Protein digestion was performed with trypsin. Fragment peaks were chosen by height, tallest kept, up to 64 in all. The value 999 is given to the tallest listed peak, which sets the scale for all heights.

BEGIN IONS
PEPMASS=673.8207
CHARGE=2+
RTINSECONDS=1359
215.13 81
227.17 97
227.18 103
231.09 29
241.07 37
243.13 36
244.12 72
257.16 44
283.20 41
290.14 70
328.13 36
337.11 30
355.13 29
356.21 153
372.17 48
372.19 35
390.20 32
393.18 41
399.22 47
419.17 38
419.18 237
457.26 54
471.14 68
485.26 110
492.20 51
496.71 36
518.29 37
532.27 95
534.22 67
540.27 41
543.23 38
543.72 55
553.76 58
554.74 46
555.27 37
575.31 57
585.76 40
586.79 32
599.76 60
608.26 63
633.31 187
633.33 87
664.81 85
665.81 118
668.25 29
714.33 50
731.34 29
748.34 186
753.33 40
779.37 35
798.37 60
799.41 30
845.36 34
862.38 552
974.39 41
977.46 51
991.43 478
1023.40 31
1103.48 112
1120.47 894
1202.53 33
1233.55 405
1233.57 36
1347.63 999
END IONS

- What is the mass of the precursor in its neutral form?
  A neutral mass of 1345.627 Da follows from (m/z − 1.00728) × 2.

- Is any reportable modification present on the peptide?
  Modifications to report: none.

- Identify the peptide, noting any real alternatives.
  1) ILEENDTLEDR: 0.99

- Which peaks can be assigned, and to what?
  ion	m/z
y9	1120.47
y7	862.38
y8	991.43
y10	1233.55
y3	419.18
y5	633.31
y6	748.34
b3	356.21
b4	485.26
b2	227.18
y4	532.27
p-H2O 2+	664.81
y2	290.14
y10-H2O 2+	608.26
b6	714.33
internal LEE	372.17
y8-NH3	974.39
internal LE	243.13
y7-NH3	845.36

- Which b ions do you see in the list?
  b2, b3, b4 and b6.

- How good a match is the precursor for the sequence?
  theoretical_mz=673.8253; error=-6.9 ppm.

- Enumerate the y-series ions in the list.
  y2, y3, y4, y5, y6, y7, y8, y9 and y10.

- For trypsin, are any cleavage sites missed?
  No missed sites.